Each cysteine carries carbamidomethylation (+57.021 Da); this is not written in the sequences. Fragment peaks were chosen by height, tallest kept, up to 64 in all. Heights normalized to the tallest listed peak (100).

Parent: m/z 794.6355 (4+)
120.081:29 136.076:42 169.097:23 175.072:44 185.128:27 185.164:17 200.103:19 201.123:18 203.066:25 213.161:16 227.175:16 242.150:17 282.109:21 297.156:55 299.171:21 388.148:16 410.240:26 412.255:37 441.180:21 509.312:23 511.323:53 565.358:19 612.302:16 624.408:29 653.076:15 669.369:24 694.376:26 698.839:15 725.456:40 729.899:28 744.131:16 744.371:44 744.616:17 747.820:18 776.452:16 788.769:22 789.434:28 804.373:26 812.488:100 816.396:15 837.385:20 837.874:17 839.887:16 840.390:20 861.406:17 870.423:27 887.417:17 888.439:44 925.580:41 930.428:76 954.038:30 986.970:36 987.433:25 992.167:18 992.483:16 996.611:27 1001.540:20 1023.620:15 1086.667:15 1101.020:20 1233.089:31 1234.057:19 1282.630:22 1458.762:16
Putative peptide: DSPAQIVTYDLLSVICHHGTASSGHYIAY, good
Mods: only the fixed ones
Precursor mass error: +1.5 ppm
Precursor neutral mass: 3174.513 Da
Residues whose order the peaks leave open: D1-S2, P3-I6, T8-Y9, D10-L11, S13-V14, I15-Y29
Interpreted peaks: 837.385 is y15++ | 930.428 is y17++ | 986.970 is y18++ | 1101.020 is y20++ | 1233.089 is y22++ | 1282.630 is y23++ | 203.066 is b2 | 612.302 is b6 | 282.109 is b3-H2O | 175.072 is a2 | 297.156 is internal PAQ | 410.240 is internal PAQI | 412.255 is internal AQIV | 509.312 is internal PAQIV | 136.076 is imm. Y

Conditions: The biological source of the sample is Homo sapiens. Sample conditions: material: prostate tissue, FFPE radical prostatectomy; extract: whole cell protein extract, FASP digest; method: super-SILAC spike-in, SAX fractionation, Q Exactive. Fragmentation used: HCD.